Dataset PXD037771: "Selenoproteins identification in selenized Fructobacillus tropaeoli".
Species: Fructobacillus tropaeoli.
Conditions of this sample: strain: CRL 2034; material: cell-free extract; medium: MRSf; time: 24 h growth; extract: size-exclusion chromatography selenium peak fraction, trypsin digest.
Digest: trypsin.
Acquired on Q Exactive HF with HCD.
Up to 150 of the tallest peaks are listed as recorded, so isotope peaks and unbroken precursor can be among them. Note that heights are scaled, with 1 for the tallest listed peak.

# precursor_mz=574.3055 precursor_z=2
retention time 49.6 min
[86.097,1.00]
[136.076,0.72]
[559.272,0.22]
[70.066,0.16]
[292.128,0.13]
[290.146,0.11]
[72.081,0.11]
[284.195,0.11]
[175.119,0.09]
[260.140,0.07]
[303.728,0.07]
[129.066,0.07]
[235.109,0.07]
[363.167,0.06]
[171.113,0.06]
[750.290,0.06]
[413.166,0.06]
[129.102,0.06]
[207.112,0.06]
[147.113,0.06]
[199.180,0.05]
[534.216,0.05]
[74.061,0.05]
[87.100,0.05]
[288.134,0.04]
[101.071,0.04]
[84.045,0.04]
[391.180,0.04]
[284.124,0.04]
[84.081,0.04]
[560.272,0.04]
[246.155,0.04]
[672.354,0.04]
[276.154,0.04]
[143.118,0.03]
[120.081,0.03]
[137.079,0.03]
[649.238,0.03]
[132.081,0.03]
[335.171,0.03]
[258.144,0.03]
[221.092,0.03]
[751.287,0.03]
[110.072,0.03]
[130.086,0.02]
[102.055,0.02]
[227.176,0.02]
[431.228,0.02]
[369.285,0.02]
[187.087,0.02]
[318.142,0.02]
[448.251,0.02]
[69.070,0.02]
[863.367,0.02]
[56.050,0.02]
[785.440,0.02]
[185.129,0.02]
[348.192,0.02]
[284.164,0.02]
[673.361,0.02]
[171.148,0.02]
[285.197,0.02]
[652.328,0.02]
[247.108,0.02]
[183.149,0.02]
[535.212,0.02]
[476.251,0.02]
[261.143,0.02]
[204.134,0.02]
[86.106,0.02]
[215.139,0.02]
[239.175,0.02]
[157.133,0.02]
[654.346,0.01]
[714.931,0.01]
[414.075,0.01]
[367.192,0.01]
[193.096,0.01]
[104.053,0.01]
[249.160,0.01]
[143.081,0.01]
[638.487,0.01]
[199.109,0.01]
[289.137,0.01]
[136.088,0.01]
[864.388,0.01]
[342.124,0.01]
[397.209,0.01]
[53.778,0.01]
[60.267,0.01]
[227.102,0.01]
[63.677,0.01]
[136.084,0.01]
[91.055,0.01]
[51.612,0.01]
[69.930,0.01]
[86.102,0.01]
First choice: GAYALLPADEK (99%)
PTMs: none
Formula: C52H82N12O17
Calculated monoisotopic mass: 1146.5921 Da
Mass error: +3.8 ppm
Share of listed intensity explained: 66%
Backbone bonds with an ion: 8 of 10
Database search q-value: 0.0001
Protein match: Spermidine/putrescine-binding periplasmic protein (PotD) (R53137_KAKDMLNK_01215, A0ABM9MYK9)
Precursor neutral mass: 1146.596 Da
Peak labels: P immonium 70.066 | E-H2O immonium 84.045 | K-NH3 immonium 84.081 | L/I immonium 86.097 | L/I immonium M+1 87.100 | a2 101.071 | E immonium 102.055 | b2 129.066 | y1-H2O 129.102 | y1-NH3 130.086 | Y immonium 136.076 | Y immonium M+1 137.079 | y1 147.113 | AL-CO internal 157.133 | AL internal 185.129 | LL-CO internal 199.180 | AY-CO internal 207.112 | LL internal 227.176 | AY internal 235.109 | y2-H2O 258.144 | y2 276.154 | PAD internal 284.124 | b3 292.128 | a4 335.171 | YAL internal 348.192 | b4 363.167 | y3 391.180 | LPAD internal 397.209 | PADE internal 413.166 | b5 476.251 | y5 559.272 | y5 M+1 560.272 | y6-H2O 654.346 | y6 672.354 | y6 M+1 673.361 | y7 785.440
Likely co-fragmented peptide: LGILTDEDDR, 2+, precursor 573.79. Ions: b2 171.113 | y1 175.119 | b3 284.195 | y2 290.146 | y4 534.216 | y5 649.238 | y6 750.290